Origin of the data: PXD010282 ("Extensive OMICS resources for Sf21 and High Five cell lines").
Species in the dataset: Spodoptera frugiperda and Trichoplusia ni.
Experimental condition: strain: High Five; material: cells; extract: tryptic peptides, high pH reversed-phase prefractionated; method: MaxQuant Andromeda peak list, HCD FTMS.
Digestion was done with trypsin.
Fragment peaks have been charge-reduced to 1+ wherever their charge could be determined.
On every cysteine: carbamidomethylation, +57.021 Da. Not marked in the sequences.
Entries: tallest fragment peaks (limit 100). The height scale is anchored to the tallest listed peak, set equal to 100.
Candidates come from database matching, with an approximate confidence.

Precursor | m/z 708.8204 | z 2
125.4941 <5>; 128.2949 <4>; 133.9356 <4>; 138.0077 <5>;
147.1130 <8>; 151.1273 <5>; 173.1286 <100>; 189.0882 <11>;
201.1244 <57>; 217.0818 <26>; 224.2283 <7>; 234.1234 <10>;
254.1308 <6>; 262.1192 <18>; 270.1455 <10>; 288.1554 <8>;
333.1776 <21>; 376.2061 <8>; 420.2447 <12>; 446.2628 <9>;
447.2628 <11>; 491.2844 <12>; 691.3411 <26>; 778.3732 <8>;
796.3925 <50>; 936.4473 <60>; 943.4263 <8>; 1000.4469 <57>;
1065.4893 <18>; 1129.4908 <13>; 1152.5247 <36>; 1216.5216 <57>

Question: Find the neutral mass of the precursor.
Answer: 1415.626 Da, i.e. (m/z − 1.00728) × 2.

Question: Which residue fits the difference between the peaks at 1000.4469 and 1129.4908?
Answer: They sit 129.0439 apart, and that matches glutamate (E) (residue mass 129.0426).

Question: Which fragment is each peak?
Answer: a2 (173.1286), y10-64 (936.4473), b2 (201.1244), y10 (1000.4469), y12 (1216.5216), y8 (796.3925), y12-64 (1152.5247), int SE (217.0818), y7-18 (691.3411), y11-64 (1065.4893), y11 (1129.4908), y5 (491.2844), y4 (420.2447), int SE-28 (189.0882), b3-18 (270.1455), y9 (943.4263), y8-18 (778.3732), b3 (288.1554), y1 (147.1130)

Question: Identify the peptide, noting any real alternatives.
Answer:
#1 SLSEGM(+15.99)SSMASSVK: 99%

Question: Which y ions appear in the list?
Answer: y1, y4, y5, y8, y9, y10, y11 and y12.

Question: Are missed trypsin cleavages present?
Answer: No missed sites.

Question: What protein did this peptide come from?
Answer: Talin-1 isoform X1 (LOC113499982, A0A7E5W6Y1, Trichoplusia ni), residues 1419 to 1432.

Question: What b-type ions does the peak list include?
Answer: b2 and b3.